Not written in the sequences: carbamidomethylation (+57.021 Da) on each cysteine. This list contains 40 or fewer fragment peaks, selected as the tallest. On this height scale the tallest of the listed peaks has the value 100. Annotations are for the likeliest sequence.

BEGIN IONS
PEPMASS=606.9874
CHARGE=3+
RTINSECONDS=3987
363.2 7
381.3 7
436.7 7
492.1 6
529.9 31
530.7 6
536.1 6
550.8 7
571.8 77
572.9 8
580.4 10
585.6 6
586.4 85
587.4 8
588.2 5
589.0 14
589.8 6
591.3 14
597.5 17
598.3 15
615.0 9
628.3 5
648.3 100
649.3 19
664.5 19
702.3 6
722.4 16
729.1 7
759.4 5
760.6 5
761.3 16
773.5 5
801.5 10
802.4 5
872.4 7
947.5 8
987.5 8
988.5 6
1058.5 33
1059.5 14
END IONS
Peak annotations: y6 = 648.3; b12++ = 586.4; b11 = 1058.5; b11++ = 529.9; y6 iso1 = 649.3; b14++ = 664.5; y7 = 761.3; b11 iso1 = 1059.5; y5 = 591.3; b13++ = 615.0; b10 = 987.5; y9 = 947.5; y3 = 363.2; b9++ = 436.7; b9 = 872.4; y7++ = 381.3; y4 = 492.1; b7 = 702.3; b10 iso1 = 988.5; b8 = 759.4
Candidate: VPYTAGIGLDAIGVETDK
Match probability: 0.99
Matched intensity: 63%; Cleavages seen: 9 of 17; Order taken from the database: V1-I7, T16-K18

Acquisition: Protein cleavage by trypsin. These are CID spectra. The fragment scans are low resolution (about ±0.5 m/z).